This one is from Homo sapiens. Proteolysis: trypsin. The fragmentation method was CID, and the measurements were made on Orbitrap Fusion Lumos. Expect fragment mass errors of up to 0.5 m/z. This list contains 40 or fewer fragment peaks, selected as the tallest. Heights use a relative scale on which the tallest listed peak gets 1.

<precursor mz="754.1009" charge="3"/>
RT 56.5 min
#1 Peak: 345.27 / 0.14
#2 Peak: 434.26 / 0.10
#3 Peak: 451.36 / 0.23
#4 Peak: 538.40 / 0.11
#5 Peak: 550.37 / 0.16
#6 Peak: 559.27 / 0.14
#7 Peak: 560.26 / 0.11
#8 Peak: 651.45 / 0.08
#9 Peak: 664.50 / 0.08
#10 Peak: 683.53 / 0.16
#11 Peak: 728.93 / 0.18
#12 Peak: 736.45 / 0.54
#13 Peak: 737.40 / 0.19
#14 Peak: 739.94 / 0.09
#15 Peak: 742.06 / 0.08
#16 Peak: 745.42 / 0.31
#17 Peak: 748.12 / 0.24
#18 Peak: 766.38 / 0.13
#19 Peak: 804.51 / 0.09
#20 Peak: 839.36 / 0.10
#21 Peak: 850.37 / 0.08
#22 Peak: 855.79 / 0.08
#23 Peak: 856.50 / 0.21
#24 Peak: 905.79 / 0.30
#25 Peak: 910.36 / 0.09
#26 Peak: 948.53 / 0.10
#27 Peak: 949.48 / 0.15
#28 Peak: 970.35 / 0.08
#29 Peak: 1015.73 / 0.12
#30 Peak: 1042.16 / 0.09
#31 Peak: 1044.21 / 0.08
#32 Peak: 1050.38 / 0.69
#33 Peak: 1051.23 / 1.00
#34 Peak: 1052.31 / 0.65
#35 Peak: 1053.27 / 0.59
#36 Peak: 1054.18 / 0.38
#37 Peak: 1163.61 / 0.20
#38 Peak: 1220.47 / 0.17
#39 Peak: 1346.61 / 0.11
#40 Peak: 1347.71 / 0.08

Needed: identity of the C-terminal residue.
Lysine, written K.

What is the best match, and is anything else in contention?
[+304.2071]-EQLEEK[+304.2071]ESEVK[+304.2071], secure

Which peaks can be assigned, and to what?
y_1 = 451.36, y_2 = 550.37, y_4 = 766.38, y_6(2+) = 664.50, y_7(2+) = 728.93, y_9(2+) = 850.37, b_1 = 434.26, b_4 = 804.51, b_6(2+) = 683.53, b_9(2+) = 855.79, b_10(2+) = 905.79